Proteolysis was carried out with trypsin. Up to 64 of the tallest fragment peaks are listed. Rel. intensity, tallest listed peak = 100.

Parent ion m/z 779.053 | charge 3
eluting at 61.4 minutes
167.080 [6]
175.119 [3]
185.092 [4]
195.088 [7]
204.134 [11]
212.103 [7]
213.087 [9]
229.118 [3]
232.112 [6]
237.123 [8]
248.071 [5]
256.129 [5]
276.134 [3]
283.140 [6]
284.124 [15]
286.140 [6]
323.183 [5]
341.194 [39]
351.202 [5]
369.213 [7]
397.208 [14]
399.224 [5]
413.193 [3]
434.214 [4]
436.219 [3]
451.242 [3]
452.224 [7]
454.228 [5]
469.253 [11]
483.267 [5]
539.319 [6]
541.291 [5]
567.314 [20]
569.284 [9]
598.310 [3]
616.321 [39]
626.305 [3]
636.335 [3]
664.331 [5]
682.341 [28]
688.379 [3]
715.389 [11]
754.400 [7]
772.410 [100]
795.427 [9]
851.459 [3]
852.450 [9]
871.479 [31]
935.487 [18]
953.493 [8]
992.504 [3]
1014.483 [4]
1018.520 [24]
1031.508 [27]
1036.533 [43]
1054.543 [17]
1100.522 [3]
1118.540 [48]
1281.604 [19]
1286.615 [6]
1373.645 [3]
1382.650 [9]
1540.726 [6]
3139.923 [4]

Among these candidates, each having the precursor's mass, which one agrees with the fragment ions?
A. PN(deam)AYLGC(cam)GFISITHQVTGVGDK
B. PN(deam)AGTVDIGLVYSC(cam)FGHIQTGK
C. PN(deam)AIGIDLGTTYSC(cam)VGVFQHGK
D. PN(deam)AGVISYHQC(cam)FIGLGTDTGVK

C fits best.

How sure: 95%
Explained peaks:
y(2)	204.13
y(3)	341.19
y(4)	469.25
y(5)	616.32
y(6)	715.39
y(7)	772.41
y(8)	871.48
y(9)	1031.51
y(10)	1118.54
y(11)	1281.60
y(12)	1382.65
y(14)	1540.73
b(2)	213.09
b(3)	284.12
b(4)	397.21
b(5)	454.23
b(6)	567.31
b(7)	682.34
b(8)	795.43
b(9)	852.45
b(10)	953.49
b(11)	1054.54
y(3)-H2O	323.18
y(4)-H2O	451.24
y(4)-NH3	452.22
y(9)-NH3	1014.48
y(10)-H2O	1100.52
b(5)-H2O	436.22
b(7)-H2O	664.33
b(10)-H2O	935.49
b(11)-H2O	1036.53
b(13)-H2O	1286.62
a(2)	185.09
a(3)	256.13
a(4)	369.21
a(6)	539.32
int(HG)	195.09
int(ID)	229.12
int(SC(cam))	248.07
int(FQ)	276.13
int(GID)	286.14
int(IGID)	399.22
int(FQH)	413.19